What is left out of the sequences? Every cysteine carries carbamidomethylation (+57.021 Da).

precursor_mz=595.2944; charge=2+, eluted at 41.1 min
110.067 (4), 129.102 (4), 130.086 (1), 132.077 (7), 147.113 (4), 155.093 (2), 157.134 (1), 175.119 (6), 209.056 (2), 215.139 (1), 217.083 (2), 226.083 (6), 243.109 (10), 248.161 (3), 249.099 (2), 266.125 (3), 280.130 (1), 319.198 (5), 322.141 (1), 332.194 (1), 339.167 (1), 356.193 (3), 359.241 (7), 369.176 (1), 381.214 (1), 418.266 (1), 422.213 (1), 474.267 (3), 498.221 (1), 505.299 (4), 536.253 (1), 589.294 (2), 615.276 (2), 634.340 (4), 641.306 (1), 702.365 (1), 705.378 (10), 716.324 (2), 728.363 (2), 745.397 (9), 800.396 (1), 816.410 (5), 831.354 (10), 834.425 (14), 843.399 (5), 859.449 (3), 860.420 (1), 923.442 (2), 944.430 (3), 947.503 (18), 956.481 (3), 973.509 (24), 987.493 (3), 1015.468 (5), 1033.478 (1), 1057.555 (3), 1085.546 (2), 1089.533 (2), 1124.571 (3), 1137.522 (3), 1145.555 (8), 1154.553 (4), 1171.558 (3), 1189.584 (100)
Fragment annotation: 175.119 -> y1, 217.083 -> b2, 359.241 -> y3, 474.267 -> y4, 536.253 -> y9-17^2, 589.294 -> y5, 716.324 -> b6, 728.363 -> y6-17, 745.397 -> y6, 831.354 -> b7, 843.399 -> y7-17, 860.420 -> y7, 944.430 -> b8, 956.481 -> y8-17, 973.509 -> y8, 1015.468 -> b9, 1189.584 -> prec
Possible sequences: {"TDLDRDDLAR": "confident, 99%"}
Mods: none
Formula: C47H80N16O20
Monoisotopic mass: 1188.5735 Da
Mass error: +0.6 ppm
Cleavages seen: 8 of 9
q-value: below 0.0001
Another precursor seems to contribute: NQLEAESVATK [z=2] - 147.113 -> y1, 243.109 -> b2, 248.161 -> y2, 319.198 -> y3, 356.193 -> b3, 418.266 -> y4, 505.299 -> y5, 634.340 -> y6, 705.378 -> y7, 834.425 -> y8, 947.503 -> y9

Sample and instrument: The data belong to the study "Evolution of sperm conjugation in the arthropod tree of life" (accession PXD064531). Experimental condition: organism: Cuerna striata; material: spermatostyles (pooled from several males); extract: SDS-PAGE gel slice, in-gel tryptic digest; fraction: gel slice 2. Peptides were generated by digestion with trypsin. Measurements were performed with Orbitrap Fusion Lumos as the instrument.